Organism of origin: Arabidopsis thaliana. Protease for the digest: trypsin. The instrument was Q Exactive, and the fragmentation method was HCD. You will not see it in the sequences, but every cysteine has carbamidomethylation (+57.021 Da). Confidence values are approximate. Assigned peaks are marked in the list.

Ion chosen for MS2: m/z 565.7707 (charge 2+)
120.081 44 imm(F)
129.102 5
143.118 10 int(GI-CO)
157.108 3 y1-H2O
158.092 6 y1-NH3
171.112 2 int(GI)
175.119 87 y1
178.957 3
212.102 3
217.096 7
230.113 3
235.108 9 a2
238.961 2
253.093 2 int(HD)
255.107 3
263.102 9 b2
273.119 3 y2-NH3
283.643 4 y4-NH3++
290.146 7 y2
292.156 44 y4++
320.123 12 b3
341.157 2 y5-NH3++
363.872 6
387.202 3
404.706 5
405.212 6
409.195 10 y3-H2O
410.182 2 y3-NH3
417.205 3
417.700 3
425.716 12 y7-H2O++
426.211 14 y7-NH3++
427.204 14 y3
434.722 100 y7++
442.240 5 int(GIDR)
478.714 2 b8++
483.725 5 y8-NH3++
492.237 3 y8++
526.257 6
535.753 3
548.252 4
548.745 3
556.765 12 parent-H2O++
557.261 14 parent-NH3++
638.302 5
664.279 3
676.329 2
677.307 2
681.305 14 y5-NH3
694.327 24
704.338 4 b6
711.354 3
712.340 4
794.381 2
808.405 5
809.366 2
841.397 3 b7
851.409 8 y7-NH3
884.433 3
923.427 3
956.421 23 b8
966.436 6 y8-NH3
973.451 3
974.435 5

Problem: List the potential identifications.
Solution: FDGIDRHDR (firm, 99%)

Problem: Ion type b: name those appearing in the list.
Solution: b2, b3, b6, b7 and b8.

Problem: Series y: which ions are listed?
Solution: y1, y2, y3, y4, y7 and y8.